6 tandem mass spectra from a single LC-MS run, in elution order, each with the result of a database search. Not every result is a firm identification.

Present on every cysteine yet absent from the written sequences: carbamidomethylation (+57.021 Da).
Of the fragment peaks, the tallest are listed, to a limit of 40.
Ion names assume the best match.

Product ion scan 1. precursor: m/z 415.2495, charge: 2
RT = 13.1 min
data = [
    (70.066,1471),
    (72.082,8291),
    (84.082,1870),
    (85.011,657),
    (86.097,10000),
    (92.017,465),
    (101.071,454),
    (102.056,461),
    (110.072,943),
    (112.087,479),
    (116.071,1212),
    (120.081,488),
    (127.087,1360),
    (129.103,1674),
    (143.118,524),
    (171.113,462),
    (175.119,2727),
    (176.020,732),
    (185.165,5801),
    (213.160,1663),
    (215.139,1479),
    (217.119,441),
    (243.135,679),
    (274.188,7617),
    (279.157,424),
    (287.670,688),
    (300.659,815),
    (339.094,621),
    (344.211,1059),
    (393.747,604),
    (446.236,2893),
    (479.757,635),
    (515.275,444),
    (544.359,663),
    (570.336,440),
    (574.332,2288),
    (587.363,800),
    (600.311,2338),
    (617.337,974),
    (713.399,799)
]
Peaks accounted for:
y(1): 175.119
y(2): 274.188
y(4): 446.236
y(5): 617.337
b(2): 213.160
y(5)-NH3: 600.311
y(5)-NH3++: 300.659
y(6)-NH3: 713.399
a(2): 185.165
V immonium: 72.082
L/I immonium: 86.097
R-NH3 immonium: 112.087
Top candidate: VLK[+43.0058]GDVR, low; [+43.0058]-VLKGDVR, low
Too few site-determining ions to place the modification firmly.

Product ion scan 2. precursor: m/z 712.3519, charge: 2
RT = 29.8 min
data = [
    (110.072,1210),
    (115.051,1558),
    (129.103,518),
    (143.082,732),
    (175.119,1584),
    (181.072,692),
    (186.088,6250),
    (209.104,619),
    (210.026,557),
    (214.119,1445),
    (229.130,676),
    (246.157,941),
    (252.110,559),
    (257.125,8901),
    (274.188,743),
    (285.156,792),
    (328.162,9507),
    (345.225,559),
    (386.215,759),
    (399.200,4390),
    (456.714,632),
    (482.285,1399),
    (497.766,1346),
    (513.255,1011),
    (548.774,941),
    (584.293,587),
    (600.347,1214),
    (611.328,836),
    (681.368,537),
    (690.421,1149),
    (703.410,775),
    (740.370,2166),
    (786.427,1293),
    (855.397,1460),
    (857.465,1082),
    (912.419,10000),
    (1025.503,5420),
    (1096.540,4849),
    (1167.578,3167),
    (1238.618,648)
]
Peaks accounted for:
y(1): 175.119
y(2): 246.157
y(3): 345.225
y(4): 482.285
y(5): 611.328
y(6): 740.370
y(7): 855.397
y(8): 912.419
y(8)++: 456.714
y(9): 1025.503
y(9)++: 513.255
y(10): 1096.540
y(10)++: 548.774
y(11): 1167.578
y(11)++: 584.293
y(12): 1238.618
b(1): 115.051
b(2): 186.088
b(3): 257.125
b(4): 328.162
b(5): 399.200
a(3): 229.130
internal AA: 143.082
internal AAA: 214.119
internal AAAA: 285.156
H immonium: 110.072
Top candidate: [+43.0058]-AAAAALGDEEHVAR, fairly high
Bond coverage: 13 of 13

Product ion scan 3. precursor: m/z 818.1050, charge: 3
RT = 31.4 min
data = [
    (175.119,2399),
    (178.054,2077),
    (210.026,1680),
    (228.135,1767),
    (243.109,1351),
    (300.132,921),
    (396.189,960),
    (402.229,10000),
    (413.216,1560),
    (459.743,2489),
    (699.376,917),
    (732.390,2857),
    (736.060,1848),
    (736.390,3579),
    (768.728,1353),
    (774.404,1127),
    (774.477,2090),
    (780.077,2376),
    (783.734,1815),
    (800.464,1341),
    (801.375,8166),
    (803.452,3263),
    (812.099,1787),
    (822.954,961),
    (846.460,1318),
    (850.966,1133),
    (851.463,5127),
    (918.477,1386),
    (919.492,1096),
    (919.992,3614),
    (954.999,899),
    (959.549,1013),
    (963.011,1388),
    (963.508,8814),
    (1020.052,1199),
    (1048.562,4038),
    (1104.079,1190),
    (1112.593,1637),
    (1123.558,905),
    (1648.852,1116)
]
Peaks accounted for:
y(1): 175.119
y(8): 803.452
y(8)++: 402.229
y(9): 918.477
y(9)++: 459.743
y(16)++: 822.954
y(17)++: 851.463
y(18)++: 919.992
y(19)++: 963.508
y(20)++: 1020.052
y(21)++: 1048.562
y(21)+++: 699.376
y(22)++: 1112.593
y(23)+++: 780.077
b(2): 228.135
b(4): 413.216
b(16): 1648.852
y(19)-NH3++: 954.999
y(22)-NH3++: 1104.079
b(4)-NH3: 396.189
b(7)-H2O: 732.390
precursor-NH3+++: 812.099
internal NQ: 243.109
internal NQG: 300.132
Top candidate: INQGISHGMAQAIIVN[+0.9840]GGTGISRR with an M+1 precursor, fairly high
Bond coverage: 11 of 23

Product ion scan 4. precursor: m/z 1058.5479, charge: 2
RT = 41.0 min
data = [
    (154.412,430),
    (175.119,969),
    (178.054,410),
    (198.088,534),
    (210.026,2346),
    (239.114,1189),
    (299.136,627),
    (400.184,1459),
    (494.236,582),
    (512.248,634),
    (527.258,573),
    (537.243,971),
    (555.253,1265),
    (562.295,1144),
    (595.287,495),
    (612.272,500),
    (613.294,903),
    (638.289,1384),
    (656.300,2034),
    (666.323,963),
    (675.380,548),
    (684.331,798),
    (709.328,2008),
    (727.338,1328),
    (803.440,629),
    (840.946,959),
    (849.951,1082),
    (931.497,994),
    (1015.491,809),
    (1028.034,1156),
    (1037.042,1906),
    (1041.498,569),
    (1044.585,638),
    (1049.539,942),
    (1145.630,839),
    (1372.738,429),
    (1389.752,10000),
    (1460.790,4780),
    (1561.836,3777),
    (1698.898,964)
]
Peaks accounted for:
y(1): 175.119
y(6): 562.295
y(7): 675.380
y(8): 803.440
y(9): 931.497
y(10): 1044.585
y(11): 1145.630
y(13): 1389.752
y(14): 1460.790
y(15): 1561.836
y(16): 1698.898
y(16)++: 849.951
b(5): 555.253
b(6): 656.300
b(7): 727.338
y(16)-H2O++: 840.946
b(2)-H2O: 198.088
b(3)-H2O: 299.136
b(4)-H2O: 400.184
b(5)-H2O: 537.243
b(6)-H2O: 638.289
b(7)-H2O: 709.328
a(5): 527.258
precursor-H2O++: 1049.539
internal TH: 239.114
Top candidate: [+43.0058]-TATTHTAPFTLQQIGTGTAR, fairly high
Bond coverage: 11 of 19

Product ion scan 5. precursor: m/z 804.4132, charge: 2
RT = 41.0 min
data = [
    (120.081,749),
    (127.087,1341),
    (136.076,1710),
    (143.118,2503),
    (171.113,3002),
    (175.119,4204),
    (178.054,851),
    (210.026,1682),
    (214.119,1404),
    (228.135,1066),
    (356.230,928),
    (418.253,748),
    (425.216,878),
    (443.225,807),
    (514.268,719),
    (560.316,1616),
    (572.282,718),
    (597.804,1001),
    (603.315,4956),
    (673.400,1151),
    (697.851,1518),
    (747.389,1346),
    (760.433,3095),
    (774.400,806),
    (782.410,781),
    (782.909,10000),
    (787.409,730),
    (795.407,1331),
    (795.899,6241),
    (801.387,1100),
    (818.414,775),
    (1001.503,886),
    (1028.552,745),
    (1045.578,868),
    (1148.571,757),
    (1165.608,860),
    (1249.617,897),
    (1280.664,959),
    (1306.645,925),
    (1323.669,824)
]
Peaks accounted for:
y(1): 175.119
y(3): 418.253
y(7): 818.414
y(10): 1165.608
y(12)++: 697.851
b(2): 214.119
b(4): 443.225
y(7)-NH3: 801.387
y(9)-NH3: 1001.503
y(10)-NH3: 1148.571
y(11)-NH3: 1249.617
b(4)-H2O: 425.216
b(5)-H2O: 572.282
precursor-H2O++: 795.407
precursor-NH3++: 795.899
F immonium: 120.081
Top candidate: [+43.0058]-AVQTFTVAAEESRR, very low

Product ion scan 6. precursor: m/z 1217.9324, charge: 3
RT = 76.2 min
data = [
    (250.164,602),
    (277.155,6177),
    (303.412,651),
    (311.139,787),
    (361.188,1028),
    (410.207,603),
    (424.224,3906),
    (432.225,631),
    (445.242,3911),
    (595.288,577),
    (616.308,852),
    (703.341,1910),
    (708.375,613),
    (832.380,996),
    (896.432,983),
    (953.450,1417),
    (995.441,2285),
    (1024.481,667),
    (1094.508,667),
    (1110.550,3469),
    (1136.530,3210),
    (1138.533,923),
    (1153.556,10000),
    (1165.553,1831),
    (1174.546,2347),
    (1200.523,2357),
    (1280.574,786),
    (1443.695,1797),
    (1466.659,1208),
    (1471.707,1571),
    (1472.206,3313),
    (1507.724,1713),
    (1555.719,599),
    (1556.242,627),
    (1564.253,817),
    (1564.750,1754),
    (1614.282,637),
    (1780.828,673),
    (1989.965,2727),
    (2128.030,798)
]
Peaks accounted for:
y(4): 445.242
y(6): 616.308
y(7): 703.341
y(8): 832.380
y(9): 995.441
y(10): 1094.508
y(11): 1165.553
y(12): 1280.574
y(13): 1466.659
y(18): 1989.965
y(27)++: 1471.707
y(29)++: 1564.253
b(2): 277.155
b(3): 424.224
b(6): 708.375
y(29)-NH3++: 1555.719
internal YF: 311.139
internal FVN: 361.188
internal YFV: 410.207
internal FVNA: 432.225
y(27)++ 13C: 1472.206
y(29)++ 13C: 1564.750
Top candidate: IYFVNAGPNEFSALHPIAEIWDAVYESGNPSNK with an M+2 precursor, medium; IYFVNAGPN[+0.9840]EFSALHPIAEIWDAVYESGNPSNK with an M+1 precursor, very low
Either deamidation, or the instrument picked a heavier isotope.

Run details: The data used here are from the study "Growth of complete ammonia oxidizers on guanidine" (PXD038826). This one is from Candidatus Nitrospira inopinata. The protein sample was treated with trypsin for digestion. Spectra were acquired by HCD fragmentation; the instrument was Q Exactive HF.